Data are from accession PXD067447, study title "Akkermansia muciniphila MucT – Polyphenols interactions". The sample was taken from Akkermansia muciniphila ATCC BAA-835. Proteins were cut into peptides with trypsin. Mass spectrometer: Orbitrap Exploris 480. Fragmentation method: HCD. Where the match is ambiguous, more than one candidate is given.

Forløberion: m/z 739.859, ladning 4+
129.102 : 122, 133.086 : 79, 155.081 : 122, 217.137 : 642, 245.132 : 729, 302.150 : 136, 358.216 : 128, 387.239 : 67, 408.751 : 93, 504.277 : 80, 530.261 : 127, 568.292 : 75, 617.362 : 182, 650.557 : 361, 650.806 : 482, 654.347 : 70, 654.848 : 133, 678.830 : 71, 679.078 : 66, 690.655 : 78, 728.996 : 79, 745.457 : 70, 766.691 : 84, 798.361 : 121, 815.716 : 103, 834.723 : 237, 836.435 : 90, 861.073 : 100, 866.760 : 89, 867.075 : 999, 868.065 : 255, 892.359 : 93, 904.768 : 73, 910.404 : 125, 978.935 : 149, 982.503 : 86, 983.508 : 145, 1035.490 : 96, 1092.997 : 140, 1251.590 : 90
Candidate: MLLPGFIDIHSHGAGGCDTCDAKLESLR
Probability: 99%
Modified residues: none
Formula: C126H202N36O40S3
Monoisotopic mass: 2955.4041 Da
Matched intensity: 80%
Taxon: Akkermansia muciniphila
Neutral mass: 2955.407 Da
Ions assigned:
y4 504.277
y5 617.362
y6 745.457
y7++ 408.751
y10++ 568.292
y16++ 798.361
y18++ 910.404
y19++ 978.935
y20+++ 690.655
y21++ 1092.997
y21+++ 728.996
y22+++ 766.691
y23+++ 815.716
y24++ 1251.590
y24+++ 834.723
y25+++ 867.075
y25++++ 650.557
y26+++ 904.768
y26++++ 678.830
b2 245.132
b3 358.216
a2 217.137
internal PG 155.081
internal PGF 302.150
internal PGFID 530.261
y25++++ 13C 650.806
y26++++ 13C 679.078